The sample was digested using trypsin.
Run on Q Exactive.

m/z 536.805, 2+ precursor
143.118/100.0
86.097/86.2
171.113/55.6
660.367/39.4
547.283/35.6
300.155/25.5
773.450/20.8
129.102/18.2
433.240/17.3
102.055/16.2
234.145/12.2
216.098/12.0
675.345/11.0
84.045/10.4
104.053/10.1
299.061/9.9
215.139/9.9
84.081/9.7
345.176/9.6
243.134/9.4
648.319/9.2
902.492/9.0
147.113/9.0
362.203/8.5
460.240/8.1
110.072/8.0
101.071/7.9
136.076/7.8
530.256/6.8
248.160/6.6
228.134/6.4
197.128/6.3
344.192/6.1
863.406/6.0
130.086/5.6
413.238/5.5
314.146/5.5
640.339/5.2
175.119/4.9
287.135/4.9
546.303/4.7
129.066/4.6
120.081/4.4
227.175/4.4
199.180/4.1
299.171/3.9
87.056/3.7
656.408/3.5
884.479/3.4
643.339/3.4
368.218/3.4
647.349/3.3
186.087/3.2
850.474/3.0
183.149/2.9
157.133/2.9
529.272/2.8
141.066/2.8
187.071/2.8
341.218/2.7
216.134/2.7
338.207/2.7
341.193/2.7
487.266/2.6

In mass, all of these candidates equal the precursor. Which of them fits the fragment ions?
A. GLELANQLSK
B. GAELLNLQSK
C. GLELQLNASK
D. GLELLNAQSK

D

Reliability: confident
Peak assignments:
84.045,immonium E-H2O
84.081,immonium K-NH3
86.097,immonium L/I
87.056,immonium N
101.071,immonium Q
102.055,immonium E
129.102,y1-H2O
130.086,y1-NH3
143.118,a2
147.113,y1
171.113,b2
186.087,internal NA
199.180,internal LL-CO
215.139,internal LE-CO
216.098,internal QS
216.134,y2-H2O
227.175,internal LL
228.134,internal LN
234.145,y2
243.134,internal LE
287.135,internal AQS
299.171,internal LNA
300.155,b3
314.146,internal NAQ
341.218,internal LLN
344.192,y3-H2O
345.176,y3-NH3
362.203,y3
413.238,b4
433.240,y4
529.272,y5-H2O
530.256,y5-NH3
547.283,y5
643.339,y6-NH3
660.367,y6
773.450,y7
884.479,y8-H2O
902.492,y8